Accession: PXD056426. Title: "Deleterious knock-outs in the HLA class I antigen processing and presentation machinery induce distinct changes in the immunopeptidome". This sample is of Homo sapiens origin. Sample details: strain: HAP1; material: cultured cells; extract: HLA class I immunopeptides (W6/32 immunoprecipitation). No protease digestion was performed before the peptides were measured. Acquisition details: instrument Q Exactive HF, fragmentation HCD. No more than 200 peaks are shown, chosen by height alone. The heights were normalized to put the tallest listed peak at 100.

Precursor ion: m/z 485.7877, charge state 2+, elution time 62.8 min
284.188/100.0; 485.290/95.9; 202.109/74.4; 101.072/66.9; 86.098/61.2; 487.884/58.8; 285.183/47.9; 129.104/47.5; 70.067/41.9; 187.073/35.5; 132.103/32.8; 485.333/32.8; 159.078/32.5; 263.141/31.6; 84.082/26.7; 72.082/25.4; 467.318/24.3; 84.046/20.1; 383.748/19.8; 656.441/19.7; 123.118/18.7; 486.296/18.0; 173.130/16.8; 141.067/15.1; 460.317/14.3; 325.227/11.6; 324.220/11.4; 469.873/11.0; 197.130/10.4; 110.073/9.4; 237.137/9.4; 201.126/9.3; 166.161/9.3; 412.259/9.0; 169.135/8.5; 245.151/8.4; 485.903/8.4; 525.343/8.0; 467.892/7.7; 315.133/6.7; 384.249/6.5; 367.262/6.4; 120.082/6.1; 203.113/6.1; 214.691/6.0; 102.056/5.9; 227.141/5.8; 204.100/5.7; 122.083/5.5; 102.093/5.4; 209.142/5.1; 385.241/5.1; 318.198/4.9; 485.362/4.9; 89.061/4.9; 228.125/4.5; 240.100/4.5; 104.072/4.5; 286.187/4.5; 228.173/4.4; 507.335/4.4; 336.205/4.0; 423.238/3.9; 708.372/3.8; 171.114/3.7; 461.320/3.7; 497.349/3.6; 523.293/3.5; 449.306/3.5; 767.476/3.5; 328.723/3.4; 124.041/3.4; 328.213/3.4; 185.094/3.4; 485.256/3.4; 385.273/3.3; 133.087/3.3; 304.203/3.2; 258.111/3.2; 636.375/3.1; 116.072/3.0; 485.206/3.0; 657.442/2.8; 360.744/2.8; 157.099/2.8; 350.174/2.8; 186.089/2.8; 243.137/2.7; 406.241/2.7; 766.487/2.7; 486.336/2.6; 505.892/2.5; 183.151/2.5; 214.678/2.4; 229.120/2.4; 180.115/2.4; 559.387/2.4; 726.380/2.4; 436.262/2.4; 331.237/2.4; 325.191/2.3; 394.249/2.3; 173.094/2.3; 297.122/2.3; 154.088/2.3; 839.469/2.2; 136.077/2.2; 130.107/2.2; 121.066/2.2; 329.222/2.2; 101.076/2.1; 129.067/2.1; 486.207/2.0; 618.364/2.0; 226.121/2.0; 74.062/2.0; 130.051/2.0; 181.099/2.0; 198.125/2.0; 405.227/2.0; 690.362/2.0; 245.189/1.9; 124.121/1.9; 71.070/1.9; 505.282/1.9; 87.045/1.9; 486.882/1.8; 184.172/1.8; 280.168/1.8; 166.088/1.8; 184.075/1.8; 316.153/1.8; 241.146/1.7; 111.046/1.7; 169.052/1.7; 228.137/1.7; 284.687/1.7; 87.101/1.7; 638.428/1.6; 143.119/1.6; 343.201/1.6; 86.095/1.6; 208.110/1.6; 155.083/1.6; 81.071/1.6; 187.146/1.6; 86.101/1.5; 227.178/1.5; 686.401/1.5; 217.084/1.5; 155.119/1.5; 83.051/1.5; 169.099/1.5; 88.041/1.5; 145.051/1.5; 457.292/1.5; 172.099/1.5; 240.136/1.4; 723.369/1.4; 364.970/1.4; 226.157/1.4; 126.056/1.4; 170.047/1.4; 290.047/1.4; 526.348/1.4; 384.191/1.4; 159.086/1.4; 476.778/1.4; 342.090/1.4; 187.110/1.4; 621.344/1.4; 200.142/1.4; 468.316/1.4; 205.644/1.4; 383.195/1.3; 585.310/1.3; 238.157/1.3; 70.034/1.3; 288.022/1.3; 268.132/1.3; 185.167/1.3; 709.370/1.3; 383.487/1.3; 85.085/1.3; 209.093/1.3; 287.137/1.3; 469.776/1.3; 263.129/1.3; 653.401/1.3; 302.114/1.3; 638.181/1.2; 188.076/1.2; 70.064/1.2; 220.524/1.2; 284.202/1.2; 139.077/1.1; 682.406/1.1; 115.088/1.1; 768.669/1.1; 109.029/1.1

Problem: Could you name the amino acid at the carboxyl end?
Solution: L/I (leucine or isoleucine).

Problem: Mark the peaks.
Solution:
- 70.067: imm. P
- 71.070: imm. P 13C
- 72.082: imm. V
- 84.046: imm. E-H2O
- 84.082: imm. K-NH3
- 85.085: imm. K-NH3 13C
- 86.098: imm. L/I
- 87.101: imm. L/I 13C
- 101.072: imm. Q
- 102.056: imm. E
- 132.103: y1
- 159.078: a2
- 187.073: b2
- 188.076: b2 13C
- 227.178: y2-H2O
- 245.189: y2
- 287.137: a3
- 297.122: b3-H2O
- 315.133: b3
- 325.191: int QPV
- 325.227: int PVK
- 328.723: y6++
- 329.222: int KSL
- 383.748: y7-H2O++
- 384.249: y7-H2O++ 13C
- 412.259: int PVKS
- 460.317: y4
- 461.320: y4 13C
- 476.778: p-H2O++
- 525.343: int PVKSL
- 526.348: int PVKSL 13C
- 559.387: y5
- 621.344: b6-H2O
- 638.428: y6-H2O
- 656.441: y6
- 657.442: y6 13C
- 708.372: b7-H2O
- 709.370: b7-H2O 13C
- 726.380: b7
- 766.487: y7-H2O
- 767.476: y7-NH3
- 839.469: b8

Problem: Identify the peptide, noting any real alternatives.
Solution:
- GEQPVKSLL	99%

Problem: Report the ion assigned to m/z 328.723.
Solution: The signal at m/z 328.723 corresponds to y6++, namely the last 6 residues (PVKSLL), charge 2+.

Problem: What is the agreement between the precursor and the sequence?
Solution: Computed m/z 485.7820, giving +11.7 ppm error.

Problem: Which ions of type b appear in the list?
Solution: b2, b3, b7 and b8.

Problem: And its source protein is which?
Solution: Phosphoribosylformylglycinamidine synthase (PFAS, O15067), residues 726 to 734.